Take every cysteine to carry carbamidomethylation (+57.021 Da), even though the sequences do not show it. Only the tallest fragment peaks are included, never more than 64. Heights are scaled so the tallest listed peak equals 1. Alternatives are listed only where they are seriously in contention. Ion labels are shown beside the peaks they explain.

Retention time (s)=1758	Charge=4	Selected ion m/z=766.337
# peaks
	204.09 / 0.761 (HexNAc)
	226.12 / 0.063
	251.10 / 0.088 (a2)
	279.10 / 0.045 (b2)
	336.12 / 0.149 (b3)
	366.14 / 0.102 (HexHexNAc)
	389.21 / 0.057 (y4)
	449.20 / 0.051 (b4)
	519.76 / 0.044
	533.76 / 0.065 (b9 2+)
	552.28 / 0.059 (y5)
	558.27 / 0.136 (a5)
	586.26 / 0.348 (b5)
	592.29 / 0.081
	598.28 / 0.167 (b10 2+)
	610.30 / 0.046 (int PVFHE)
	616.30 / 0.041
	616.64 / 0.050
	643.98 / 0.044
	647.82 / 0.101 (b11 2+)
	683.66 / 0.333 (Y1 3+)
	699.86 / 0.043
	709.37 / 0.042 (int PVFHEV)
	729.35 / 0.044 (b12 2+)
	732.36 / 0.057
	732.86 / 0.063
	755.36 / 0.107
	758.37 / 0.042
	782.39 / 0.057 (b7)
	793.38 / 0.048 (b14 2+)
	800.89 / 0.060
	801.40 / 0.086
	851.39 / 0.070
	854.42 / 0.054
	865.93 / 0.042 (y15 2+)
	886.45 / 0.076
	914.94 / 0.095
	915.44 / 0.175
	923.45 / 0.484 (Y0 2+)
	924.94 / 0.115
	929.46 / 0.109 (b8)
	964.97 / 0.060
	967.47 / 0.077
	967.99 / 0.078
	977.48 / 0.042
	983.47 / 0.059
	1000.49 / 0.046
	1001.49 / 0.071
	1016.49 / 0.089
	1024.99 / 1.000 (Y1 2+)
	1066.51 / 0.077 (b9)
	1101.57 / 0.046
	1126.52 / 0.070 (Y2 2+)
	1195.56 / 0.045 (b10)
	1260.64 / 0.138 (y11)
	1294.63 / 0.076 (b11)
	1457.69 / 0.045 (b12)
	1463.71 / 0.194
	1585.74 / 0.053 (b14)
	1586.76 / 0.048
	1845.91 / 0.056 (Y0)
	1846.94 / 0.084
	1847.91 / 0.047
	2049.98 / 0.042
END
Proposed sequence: DYGLHPVFHEVYGAN(HexNAc2Hex5)K (highly likely, 90%)
Mods: an N-glycan of composition HexNAc2Hex5 on N15
Formula: C132H196N24O59
Calculated monoisotopic mass: 3061.3074 Da
Matched intensity: 68%
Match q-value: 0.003
Source protein: Transferrin (LOC113509694, Q6UQ29)
Location: 435-450
Neutral mass: 3061.319 Da

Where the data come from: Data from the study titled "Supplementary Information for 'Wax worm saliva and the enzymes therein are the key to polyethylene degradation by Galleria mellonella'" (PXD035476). Sample organism: Galleria mellonella. The study asks whether wax worm (Galleria mellonella larva) saliva and its enzymes oxidize and depolymerize polyethylene. Saliva proteins were profiled by shotgun proteomics, and fractions from size exclusion and ion exchange chromatography were analysed to narrow down candidate oxidases. Sample conditions: material: saliva; time: larva; medium: beeswax. The protein sample was treated with trypsin for digestion. These spectra were measured on Q Exactive HF.